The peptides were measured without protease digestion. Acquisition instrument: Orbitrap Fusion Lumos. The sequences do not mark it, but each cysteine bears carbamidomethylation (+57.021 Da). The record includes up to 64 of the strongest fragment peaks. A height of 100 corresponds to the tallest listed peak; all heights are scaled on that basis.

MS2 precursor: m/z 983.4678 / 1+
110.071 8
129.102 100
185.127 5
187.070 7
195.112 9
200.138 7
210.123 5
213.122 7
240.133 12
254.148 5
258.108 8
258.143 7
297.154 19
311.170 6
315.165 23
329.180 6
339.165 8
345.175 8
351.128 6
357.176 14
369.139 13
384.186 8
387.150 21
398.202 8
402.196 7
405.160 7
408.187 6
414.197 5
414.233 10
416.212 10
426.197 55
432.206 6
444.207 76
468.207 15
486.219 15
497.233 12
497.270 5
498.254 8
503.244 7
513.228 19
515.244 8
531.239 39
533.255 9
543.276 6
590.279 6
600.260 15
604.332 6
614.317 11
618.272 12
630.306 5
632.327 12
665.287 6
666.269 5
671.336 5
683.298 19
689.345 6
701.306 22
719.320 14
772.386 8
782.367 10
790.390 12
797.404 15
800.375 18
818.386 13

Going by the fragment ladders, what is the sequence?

The uncharged mass of the precursor at m/z 983.4678 (1+) is 982.461 Da.

b fragments, read from the N-terminus, starting with one proton (1.007):
b ion 187.070: +186.063 = possibly W, or A + D, or E + G
b ion 315.165: +128.095 = K
b ion 444.207: +129.042 = E
b ion 531.239: +87.032 = S
b ion 618.272: +87.033 = S
b ion 719.320: +101.048 = T
b ion 818.386: +99.066 = V
Beyond the last b ion, up to the whole peptide (MH+, less water): 147.07 = F

These singly charged ions give only part of the sequence: <gap 186.063>KESSTVF.

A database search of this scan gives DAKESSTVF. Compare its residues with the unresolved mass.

186.063 = DA (calculated 186.064)
The whole peptide comes to 982.461 Da, against 982.461 measured.

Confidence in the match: confident
Fragment matches:
187.070 b2
311.170 int AKE-H2O
315.165 b3
329.180 int AKE
345.175 int KES
405.160 int ESST
416.212 a4
426.197 b4-H2O
432.206 int KESS
444.207 b4
503.244 a5
513.228 b5-H2O
531.239 b5
590.279 a6
600.260 b6-H2O
618.272 b6
701.306 b7-H2O
719.320 b7
790.390 a8
797.404 y7
800.375 b8-H2O
818.386 b8